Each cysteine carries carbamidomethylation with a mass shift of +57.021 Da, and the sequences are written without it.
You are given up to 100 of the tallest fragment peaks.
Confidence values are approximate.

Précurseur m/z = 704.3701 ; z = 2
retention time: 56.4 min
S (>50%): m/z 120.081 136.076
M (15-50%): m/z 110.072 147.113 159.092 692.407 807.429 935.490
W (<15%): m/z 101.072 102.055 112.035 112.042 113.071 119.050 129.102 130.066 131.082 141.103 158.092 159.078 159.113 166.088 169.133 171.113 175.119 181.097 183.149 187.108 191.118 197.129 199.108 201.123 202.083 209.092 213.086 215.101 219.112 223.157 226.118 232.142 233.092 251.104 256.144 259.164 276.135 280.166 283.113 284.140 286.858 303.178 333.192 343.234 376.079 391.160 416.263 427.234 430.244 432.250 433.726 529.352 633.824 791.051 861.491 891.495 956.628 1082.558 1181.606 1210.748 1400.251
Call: EPVFQDYILAGR [almost certain]
Theoretical neutral mass: 1406.7194 Da | Bonds covered: 9 of 11 | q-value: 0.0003 | Protein: TPR domain-containing protein (TPE_2396, S5ZWS9) | Order not shown by the fragments: E1-V3
Peak assignments: Q immonium (101.07); a(1) (102.06); F immonium (120.08); Y immonium (136.08); y(1)-NH3 (158.09); internal PV-CO (169.13); y(1) (175.12); internal PV (197.13); a(2) (199.11); b(2)-H2O (209.09); y(2) (232.14); internal FQ (276.14); y(3) (303.18); internal FQD (391.16); y(4) (416.26); y(5) (529.35); y(6) (692.41); y(7) (807.43); y(8) (935.49); y(9) (1082.56)

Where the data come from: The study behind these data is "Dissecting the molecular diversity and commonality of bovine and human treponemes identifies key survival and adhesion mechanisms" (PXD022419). Sample conditions: organism: Treponema pedis; material: cell pellet. Enzyme: trypsin. Spectra from Q Exactive.